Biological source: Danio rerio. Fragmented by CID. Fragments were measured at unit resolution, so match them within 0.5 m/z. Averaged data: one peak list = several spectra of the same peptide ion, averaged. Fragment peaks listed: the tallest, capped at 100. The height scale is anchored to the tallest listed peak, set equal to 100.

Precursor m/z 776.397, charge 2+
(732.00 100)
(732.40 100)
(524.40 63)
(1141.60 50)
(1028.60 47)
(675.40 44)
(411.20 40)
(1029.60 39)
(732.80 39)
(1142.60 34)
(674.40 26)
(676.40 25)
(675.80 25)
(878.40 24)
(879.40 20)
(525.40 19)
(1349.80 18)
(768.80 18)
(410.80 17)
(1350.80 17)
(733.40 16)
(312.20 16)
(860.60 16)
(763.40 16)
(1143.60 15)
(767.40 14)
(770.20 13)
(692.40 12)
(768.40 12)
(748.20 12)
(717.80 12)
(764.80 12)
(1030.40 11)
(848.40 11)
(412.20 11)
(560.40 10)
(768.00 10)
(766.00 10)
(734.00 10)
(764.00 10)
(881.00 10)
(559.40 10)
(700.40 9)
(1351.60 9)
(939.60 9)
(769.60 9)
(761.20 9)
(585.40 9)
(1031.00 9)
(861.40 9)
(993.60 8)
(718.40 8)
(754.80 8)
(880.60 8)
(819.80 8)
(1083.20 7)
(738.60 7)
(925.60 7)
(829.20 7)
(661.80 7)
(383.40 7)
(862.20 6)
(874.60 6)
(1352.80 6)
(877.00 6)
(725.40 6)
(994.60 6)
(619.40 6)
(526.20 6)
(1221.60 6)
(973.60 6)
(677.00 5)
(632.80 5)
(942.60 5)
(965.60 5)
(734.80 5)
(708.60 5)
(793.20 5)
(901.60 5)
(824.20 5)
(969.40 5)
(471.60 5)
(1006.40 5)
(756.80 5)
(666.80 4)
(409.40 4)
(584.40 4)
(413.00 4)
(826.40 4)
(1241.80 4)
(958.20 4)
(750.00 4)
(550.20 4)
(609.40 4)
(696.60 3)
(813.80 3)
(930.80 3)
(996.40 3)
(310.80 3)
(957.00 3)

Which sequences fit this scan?
DPVVLPAWDPMGALA, 0.95

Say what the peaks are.
559.40: y(6), 674.40: y(7), 1028.60: y(10), 1141.60: y(11), 312.20: b(3), 411.20: b(4), 524.40: b(5), 692.40: b(7), 878.40: b(8), 993.60: b(9), 1221.60: b(11), 1349.80: b(13), 383.40: a(4), 965.60: a(9), 860.60: y(8) or b(8)-H2O, 767.40: precursor-H2O++, 412.20: b(4) 13C, 525.40: b(5) 13C, 994.60: b(9) 13C, 1029.60: y(10) 13C, 1142.60: y(11) 13C, 1350.80: b(13) 13C